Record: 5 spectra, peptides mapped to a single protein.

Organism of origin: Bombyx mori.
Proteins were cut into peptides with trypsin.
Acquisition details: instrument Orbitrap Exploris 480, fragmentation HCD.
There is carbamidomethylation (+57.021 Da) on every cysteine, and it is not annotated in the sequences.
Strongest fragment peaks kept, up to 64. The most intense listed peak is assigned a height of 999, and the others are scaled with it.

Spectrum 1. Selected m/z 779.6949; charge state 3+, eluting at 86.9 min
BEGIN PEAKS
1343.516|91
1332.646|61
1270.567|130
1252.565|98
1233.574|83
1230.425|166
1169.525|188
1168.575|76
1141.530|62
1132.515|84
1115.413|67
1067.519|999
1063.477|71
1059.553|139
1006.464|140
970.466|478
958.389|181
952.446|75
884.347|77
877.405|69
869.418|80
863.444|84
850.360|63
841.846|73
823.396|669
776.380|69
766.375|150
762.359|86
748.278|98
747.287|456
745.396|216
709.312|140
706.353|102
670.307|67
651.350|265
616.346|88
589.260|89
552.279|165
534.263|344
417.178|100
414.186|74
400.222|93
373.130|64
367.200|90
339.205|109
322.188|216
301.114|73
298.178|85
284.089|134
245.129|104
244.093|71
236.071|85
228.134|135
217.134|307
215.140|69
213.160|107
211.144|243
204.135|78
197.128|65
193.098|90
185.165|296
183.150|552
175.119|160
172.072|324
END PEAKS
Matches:
- GNEPIQHTEYTPFGDVTEFR	0.90
Peak identities: 1067.519: y9; 823.396: y7; 183.150: PI-CO internal; 970.466: y8; 534.263: y9^2+; 172.072: b2; 217.134: PF-CO internal; 651.350: y5; 211.144: PI internal; 322.188: y2; 1169.525: b10; 552.279: y4; 175.119: y1; 766.375: y6; 1006.464: b9; 284.089: b3-NH3; 1270.567: b11; 339.205: PIQ internal; 245.129: PF internal; 706.353: PIQHTE internal; 417.178: PFGD internal; 1252.565: b11-H2O; 1168.575: y10; 952.446: y8-H2O; 301.114: b3; 244.093: NE internal; 1141.530: a10

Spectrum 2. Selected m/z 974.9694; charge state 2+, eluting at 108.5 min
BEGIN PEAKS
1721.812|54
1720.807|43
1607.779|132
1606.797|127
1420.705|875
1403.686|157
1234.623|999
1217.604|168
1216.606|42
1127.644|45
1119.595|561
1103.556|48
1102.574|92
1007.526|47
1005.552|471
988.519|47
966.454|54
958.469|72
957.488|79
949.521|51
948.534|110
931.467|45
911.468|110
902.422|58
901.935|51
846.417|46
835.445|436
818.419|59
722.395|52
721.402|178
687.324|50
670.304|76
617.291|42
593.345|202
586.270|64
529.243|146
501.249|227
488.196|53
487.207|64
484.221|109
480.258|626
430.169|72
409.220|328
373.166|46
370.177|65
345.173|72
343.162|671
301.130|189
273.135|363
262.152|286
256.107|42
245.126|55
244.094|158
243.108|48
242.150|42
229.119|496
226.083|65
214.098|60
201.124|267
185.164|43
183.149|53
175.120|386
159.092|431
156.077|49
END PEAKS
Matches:
- VENWWDNGLNQIAFSR	0.99
Peak identities: 1234.623: y11; 1420.705: y12; 343.162: b3; 480.258: y4; 1119.595: y10; 229.119: b2; 1005.552: y9; 835.445: y7; 159.092: imm. W; 175.120: y1; 273.135: NW-CO internal; 409.220: y3; 262.152: y2; 201.124: a2; 501.249: a4; 593.345: y5; 301.130: NW internal; 721.402: y6; 1217.604: y11-NH3; 244.094: EN internal; 1403.686: y12-NH3; 529.243: b4; 948.534: y8; 1102.574: y10-NH3; 345.173: WW-CO internal; 226.083: EN-H2O internal; 487.207: NWW internal; 818.419: y7-NH3; 245.126: y2-NH3; 966.454: p-NH3^2+; 488.196: WWD internal; 243.108: NQ internal; 988.519: y9-NH3; 373.166: WW internal; 242.150: QI internal; 1216.606: y11-H2O

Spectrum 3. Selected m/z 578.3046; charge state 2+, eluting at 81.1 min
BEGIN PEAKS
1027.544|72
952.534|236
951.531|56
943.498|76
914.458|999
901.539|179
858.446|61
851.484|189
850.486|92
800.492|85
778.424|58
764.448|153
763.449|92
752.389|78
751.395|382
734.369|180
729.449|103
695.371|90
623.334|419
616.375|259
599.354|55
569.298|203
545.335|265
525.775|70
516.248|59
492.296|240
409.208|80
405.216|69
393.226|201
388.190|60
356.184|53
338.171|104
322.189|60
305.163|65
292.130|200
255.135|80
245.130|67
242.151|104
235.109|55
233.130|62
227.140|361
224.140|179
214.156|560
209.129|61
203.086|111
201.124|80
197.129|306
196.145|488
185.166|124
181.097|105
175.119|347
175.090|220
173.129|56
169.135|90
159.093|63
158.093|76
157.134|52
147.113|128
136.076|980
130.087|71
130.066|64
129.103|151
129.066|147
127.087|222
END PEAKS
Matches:
- QIYQMVAFR	0.99
Peak identities: 914.458: y7; 136.076: imm. Y; 214.156: a2; 623.334: y5; 751.395: y6; 175.119: y1; 492.296: y4; 569.298: p-H2O^2+; 393.226: y3; 292.130: YQ internal; 734.369: y6-NH3; 224.140: b2-H2O; 242.151: b2; 158.093: y1-NH3; 1027.544: y8; 405.216: b3; 305.163: y2-NH3; 322.189: y2; 388.190: b3-NH3; 516.248: b4-NH3

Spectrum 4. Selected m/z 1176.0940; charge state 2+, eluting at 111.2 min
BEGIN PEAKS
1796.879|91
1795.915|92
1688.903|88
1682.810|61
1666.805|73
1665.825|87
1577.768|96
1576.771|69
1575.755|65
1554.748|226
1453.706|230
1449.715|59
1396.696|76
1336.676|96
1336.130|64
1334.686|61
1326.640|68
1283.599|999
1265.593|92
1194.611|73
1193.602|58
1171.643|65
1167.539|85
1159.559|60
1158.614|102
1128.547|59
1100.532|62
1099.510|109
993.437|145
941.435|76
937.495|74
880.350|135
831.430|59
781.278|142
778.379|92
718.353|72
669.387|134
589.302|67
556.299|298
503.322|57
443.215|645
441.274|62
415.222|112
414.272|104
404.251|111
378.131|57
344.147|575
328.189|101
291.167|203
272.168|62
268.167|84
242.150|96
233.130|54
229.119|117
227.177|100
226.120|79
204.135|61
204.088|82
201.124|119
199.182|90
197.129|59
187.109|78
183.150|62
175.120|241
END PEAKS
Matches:
- DLDVILQTGLPSGTYCDVISGK	0.99
Peak identities: 1283.599: y12; 443.215: b4; 344.147: b3; 556.299: b5; 1453.706: y14; 1554.748: y15; 291.167: y3; 669.387: b6; 201.124: a2; 229.119: b2; 415.222: a4; 404.251: y4; 1099.510: y10; 328.189: LDV internal; 227.177: IL internal; 242.150: LQ internal; 778.379: y7; 1265.593: y12-H2O; 199.182: IL-CO internal; 268.167: GLP internal; 187.109: y2-NH3; 941.435: y8; 937.495: b9-H2O; 718.353: y14-H2O^2+; 441.274: LDVI internal; 1682.810: y16; 204.135: y2; 503.322: y5

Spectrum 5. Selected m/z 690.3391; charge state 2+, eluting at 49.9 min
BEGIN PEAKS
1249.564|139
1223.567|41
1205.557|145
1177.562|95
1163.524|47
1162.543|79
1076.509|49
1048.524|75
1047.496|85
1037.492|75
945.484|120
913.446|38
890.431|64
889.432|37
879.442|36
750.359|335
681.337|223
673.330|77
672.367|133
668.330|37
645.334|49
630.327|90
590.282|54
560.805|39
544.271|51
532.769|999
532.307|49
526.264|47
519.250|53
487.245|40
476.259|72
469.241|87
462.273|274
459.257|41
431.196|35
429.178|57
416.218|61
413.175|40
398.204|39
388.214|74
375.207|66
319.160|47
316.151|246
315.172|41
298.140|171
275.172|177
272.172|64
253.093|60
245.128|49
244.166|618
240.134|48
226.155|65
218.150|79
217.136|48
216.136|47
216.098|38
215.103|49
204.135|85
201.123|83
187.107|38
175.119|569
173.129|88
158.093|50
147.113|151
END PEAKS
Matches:
- LSDGTRPWYER	0.99
Peak identities: 532.769: y8^2+; 175.119: y1; 750.359: y5; 316.151: b3; 681.337: p-H2O^2+; 298.140: b3-H2O; 1205.557: b10; 1249.564: y10-NH3; 1177.562: a10; 630.327: b6; 173.129: a2; 1047.496: y8-NH3; 201.123: b2; 1048.524: a9; 590.282: y9^2+; 158.093: y1-NH3; 1076.509: b9; 889.432: y6-NH3

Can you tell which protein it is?
Alpha-amylase (A0A8R2DKI0).

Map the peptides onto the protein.
LSDGTRPWYER (73-83), GNEPIQHTEYTPFGDVTEFR (254-273), QIYQMVAFR (391-399), VENWWDNGLNQIAFSR (407-422), DLDVILQTGLPSGTYCDVISGK (436-457).

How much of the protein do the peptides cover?
15% (78 of 505 residues).